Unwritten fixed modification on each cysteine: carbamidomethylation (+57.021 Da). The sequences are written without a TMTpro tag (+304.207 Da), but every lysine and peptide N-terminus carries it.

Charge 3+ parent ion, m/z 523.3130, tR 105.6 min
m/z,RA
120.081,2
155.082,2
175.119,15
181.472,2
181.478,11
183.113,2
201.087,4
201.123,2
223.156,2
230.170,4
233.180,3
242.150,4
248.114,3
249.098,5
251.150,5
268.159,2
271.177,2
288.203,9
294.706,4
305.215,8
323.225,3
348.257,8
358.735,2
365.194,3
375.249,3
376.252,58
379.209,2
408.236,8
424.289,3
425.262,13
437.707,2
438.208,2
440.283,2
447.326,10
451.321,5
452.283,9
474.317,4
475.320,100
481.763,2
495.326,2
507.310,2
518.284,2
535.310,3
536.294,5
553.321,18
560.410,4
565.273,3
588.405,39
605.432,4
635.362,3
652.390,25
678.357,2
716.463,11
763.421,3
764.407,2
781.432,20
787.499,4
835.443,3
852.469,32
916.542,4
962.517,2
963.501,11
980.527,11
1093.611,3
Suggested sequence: AVLQAEVQHLR (confident)
Modifications: only the fixed ones
Chemical formula: C63[13C]7H119N19[15N]2O19
Calculated mass: 1566.9167 Da
Precursor error: +0.3 ppm
Matched intensity: 83%
Bond coverage: 10 of 10
Order not fixed by the main ion series: none
Peak annotations:
| m/z | ion |
|---|---|
| 475.32 | b2 |
| 376.25 | b1 |
| 588.41 | b3 |
| 852.47 | y7 |
| 652.39 | y5 |
| 781.43 | y6 |
| 553.32 | y4 |
| 175.12 | y1 |
| 425.26 | y3 |
| 716.46 | b4 |
| 980.53 | y8 |
| 963.50 | y8-NH3 |
| 447.33 | a2 |
| 288.20 | y2 |
| 305.22 | intact tag |
| 348.26 | a1 |
| 408.24 | y3-NH3 |
| 251.15 | int. HL |
| 536.29 | y4-NH3 |
| 560.41 | a3 |
| 916.54 | b6 |
| 201.09 | int. AE |
| 787.50 | b5 |
| 242.15 | int. LQ |
| 763.42 | y6-H2O |
| 535.31 | y4-H2O |
| 835.44 | y7-NH3 |
| 365.19 | int. VQH |
| 635.36 | y5-NH3 |
| 1093.61 | y9 |
| 379.21 | int. QHL |
| 764.41 | y6-NH3 |
| 962.52 | y8-H2O |
| 223.16 | int. HL-CO |
| 271.18 | y2-NH3 |
| 481.76 | y8-H2O(2+) |

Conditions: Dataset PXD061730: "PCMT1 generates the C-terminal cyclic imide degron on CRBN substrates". Organisms in this study: Homo sapiens and Mus musculus. Sample conditions: run type: fraction series; material: hippocampus; tmt channels: wild type and Crbn knockout mice (4 each); fraction: 10. Digestion enzyme: trypsin. Fragmentation was carried out by HCD, with Orbitrap Eclipse as the instrument.